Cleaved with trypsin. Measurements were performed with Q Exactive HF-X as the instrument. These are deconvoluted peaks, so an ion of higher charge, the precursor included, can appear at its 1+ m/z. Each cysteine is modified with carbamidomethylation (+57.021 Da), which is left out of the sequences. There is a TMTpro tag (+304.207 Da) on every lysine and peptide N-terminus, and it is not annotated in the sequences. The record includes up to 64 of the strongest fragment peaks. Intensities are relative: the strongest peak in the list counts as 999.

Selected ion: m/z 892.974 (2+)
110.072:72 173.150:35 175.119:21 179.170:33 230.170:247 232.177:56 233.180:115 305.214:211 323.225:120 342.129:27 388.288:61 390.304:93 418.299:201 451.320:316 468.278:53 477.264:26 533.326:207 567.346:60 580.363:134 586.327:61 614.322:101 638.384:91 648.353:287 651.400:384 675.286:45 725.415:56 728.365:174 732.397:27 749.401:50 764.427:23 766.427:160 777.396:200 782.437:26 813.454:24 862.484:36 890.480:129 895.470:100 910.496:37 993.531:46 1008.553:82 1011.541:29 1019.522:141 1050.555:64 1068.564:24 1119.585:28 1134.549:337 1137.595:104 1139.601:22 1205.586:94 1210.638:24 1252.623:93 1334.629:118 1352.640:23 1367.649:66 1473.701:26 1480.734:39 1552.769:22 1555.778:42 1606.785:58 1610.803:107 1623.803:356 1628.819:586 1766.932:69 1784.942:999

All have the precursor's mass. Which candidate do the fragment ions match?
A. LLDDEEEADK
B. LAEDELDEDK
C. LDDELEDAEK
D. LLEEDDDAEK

Candidate C: LDDELEDAEK. Match counts for b and y ions: 8 for A, 4 for B, 18 for C and 10 for D.

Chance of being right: 99%
Explained peaks:
1784.942,parent
651.400,y3
1134.549,b7
451.320,y1
648.353,b3
305.214,cleaved tag
533.326,b2
418.299,b1
777.396,b4
766.427,y4
1019.522,b6
580.363,y2
890.480,b5
1334.629,b9
1137.595,y7
895.470,y5
1205.586,b8
1252.623,y8
390.304,a1
1008.553,y6
1367.649,y9
749.401,y4-NH3
862.484,a5
1119.585,y7-H2O